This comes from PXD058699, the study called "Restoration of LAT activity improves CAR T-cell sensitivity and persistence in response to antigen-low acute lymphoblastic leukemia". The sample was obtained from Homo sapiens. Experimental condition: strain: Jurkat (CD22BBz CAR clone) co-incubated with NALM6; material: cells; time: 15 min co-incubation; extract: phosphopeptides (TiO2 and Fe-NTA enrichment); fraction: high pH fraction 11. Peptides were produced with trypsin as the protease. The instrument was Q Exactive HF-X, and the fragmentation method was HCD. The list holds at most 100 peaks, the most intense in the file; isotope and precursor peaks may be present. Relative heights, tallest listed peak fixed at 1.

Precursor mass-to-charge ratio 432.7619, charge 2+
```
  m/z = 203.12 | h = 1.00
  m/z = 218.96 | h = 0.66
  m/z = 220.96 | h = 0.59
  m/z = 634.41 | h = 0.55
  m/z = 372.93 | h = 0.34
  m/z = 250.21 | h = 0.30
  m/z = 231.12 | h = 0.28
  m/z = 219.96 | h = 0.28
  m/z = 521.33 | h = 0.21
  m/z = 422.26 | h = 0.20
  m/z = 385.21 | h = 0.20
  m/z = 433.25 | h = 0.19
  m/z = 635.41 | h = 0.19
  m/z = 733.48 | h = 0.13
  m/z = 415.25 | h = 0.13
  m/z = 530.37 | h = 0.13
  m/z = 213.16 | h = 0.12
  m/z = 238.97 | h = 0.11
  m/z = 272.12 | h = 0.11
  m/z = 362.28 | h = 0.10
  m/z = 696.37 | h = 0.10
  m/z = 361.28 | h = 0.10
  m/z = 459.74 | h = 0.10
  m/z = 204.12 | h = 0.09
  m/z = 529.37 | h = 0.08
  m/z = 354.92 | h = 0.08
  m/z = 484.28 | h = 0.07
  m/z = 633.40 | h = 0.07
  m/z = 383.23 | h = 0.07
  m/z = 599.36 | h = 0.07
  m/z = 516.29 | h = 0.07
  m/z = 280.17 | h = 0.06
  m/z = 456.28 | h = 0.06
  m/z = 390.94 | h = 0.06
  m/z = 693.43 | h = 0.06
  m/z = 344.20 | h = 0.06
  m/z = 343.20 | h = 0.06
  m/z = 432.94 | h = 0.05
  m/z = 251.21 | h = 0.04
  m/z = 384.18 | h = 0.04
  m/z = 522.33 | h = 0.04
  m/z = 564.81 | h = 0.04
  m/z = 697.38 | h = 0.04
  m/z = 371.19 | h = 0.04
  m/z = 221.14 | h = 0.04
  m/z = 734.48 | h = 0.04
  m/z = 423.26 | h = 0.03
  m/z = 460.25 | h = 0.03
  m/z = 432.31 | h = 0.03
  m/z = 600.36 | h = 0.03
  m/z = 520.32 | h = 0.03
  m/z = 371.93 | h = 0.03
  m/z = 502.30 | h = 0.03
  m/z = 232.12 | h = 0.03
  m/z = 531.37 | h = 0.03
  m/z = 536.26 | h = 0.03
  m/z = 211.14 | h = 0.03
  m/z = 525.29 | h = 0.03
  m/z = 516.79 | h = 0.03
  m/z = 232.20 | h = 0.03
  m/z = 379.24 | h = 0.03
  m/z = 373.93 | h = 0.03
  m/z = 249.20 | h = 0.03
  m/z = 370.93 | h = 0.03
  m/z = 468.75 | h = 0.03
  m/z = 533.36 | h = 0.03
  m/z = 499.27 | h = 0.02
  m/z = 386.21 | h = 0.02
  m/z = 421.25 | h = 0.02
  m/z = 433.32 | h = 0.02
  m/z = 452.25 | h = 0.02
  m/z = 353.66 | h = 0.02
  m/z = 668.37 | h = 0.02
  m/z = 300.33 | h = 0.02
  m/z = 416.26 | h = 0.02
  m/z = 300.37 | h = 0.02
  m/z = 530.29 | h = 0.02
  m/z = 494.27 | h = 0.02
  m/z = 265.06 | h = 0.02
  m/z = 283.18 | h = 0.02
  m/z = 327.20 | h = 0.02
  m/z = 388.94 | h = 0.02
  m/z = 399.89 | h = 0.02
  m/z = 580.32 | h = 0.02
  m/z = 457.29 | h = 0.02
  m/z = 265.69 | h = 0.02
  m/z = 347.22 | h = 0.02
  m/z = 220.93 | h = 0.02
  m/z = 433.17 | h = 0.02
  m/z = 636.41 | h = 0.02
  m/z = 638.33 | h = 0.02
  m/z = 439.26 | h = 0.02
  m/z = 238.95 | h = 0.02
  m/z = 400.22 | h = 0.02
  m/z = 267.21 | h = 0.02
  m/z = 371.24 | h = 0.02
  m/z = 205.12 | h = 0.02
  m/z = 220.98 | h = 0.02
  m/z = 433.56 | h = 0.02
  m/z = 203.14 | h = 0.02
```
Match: MVLVGDVK[+4.0251] [firm]
PTMs: a SILAC label on K8; Chemical formula: C38H65[2H]4N9O11S; Bond coverage: 5 of 7; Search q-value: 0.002; Measured neutral mass: 863.509 Da; Order not fixed by the main ion series: G5-D6, V7-K8
Labelled peaks:
- 203.12: a2+
- 204.12: a2+ iso1
- 231.12: b2+
- 232.12: b2+ iso1
- 232.20: y2-H2O+
- 250.21: y2+
- 251.21: y2+ iso1
- 272.12: int(VGD)
- 344.20: b3+
- 347.22: y3-H2O+
- 371.19: int(VGDV)
- 385.21: int(LVGD)
- 386.21: int(LVGD) iso1
- 422.26: y4+
- 423.26: y4+ iso1
- 521.33: y5+
- 522.33: y5+ iso1
- 634.41: y6+
- 635.41: y6+ iso1
- 636.41: y6+ iso2
- 733.48: y7+
- 734.48: y7+ iso1